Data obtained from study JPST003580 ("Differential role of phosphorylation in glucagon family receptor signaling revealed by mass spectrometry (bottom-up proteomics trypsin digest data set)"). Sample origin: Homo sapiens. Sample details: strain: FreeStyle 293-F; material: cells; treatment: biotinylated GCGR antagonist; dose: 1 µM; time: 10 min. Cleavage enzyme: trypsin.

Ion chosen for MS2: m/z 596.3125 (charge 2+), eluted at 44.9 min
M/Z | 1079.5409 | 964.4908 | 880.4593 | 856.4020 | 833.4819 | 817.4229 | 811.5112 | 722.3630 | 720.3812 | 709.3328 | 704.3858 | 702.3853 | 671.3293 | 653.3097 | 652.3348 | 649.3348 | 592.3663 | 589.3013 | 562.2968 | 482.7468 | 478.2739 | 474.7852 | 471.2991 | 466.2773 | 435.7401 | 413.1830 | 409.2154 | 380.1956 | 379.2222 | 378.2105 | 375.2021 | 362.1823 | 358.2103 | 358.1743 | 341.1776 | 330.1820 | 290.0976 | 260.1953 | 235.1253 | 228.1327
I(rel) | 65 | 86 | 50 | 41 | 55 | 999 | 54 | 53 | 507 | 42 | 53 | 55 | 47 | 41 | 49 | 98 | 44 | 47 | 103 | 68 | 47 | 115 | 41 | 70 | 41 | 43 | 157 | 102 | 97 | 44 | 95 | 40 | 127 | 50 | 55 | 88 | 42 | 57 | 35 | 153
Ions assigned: b2 at 228.13, y2 at 260.20, b3-NH3 at 358.17, b3 at 375.20, y8^2 at 409.22, y9^2 at 482.75, y5 at 562.30, y6 at 649.33, y7 at 720.38, y8 at 817.42, y9 at 964.49
Rank 1: LNFPASAC[+57.0215]ALK (99%)
PTMs: carbamidomethylation on C8
Monoisotopic mass: 1190.6118 Da
Explained intensity: 59%
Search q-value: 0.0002
From protein: Neuralized-like protein 4 (NEURL4, Q96JN8)
Residues: 1201-1211
Organism: Homo sapiens
Precursor neutral mass: 1190.610 Da
Residues the ladder does not order: L1-N2, A7-A9, L10-K11